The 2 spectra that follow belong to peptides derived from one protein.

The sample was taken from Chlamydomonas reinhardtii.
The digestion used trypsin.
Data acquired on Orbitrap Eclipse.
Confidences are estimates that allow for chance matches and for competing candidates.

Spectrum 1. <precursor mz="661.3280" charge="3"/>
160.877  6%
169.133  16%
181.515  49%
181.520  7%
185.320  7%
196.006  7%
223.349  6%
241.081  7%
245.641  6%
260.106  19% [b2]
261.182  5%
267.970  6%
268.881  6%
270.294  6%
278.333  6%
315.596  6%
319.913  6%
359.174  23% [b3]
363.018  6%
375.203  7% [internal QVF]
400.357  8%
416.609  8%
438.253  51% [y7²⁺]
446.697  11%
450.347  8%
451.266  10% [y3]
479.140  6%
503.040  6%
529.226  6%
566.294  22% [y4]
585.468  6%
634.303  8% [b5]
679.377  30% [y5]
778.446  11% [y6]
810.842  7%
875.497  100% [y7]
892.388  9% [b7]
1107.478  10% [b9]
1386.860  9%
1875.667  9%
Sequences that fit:
1. MQVFQEESQPVIDYLR (confidence 99%)

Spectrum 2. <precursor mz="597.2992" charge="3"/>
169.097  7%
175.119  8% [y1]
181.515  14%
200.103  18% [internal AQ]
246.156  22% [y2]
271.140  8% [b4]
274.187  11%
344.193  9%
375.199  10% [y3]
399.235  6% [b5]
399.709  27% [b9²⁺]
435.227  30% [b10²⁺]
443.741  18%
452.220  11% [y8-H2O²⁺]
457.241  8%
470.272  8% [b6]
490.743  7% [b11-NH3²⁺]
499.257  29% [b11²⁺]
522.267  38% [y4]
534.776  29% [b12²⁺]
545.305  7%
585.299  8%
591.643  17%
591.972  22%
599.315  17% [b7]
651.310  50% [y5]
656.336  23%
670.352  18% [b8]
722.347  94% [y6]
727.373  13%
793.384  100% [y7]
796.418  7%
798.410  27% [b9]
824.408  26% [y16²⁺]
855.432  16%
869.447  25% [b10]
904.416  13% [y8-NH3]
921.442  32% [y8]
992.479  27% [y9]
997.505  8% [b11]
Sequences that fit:
1. AAAGKAEAQAQAAEFEAR (confidence 99%)

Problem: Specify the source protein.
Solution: Guanylate kinase 1 (CHLRE_08g377350v5, A0A2K3DHS7).

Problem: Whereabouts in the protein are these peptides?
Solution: MQVFQEESQPVIDYLR (88-103), AAAGKAEAQAQAAEFEAR (732-749).

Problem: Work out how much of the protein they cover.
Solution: Sequence coverage is 3% (34 of 1090 residues).